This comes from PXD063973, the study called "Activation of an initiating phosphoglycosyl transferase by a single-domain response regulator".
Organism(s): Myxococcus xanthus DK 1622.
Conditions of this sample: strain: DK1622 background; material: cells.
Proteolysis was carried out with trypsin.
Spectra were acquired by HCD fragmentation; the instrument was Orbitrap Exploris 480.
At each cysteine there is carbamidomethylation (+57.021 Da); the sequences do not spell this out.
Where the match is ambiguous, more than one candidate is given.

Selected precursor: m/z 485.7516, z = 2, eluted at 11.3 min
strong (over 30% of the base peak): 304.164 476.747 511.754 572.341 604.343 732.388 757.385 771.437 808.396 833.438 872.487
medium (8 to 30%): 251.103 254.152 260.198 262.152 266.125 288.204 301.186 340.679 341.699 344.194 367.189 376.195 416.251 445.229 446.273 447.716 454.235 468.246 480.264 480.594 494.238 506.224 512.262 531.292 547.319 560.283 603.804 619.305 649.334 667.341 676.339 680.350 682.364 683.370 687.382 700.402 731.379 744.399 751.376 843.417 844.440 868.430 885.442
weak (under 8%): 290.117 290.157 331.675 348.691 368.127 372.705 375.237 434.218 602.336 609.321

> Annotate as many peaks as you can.
304.164 y2 | 506.224 y4 | 619.305 y5 | 732.388 y6 | 833.438 y7 | 667.341 b6 | 649.334 b6-H2O | 476.747 precursor-H2O^2+

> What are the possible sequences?
HTLLSDER (prob. 0.99)
Probable second peptide in the scan: YGM(ox)GTAISR [z=2] - 262.152 y2 | 368.127 b3 | 375.237 y3 | 446.273 y4 | 547.319 y5 | 604.343 y6 | 751.376 y7 | 808.396 y8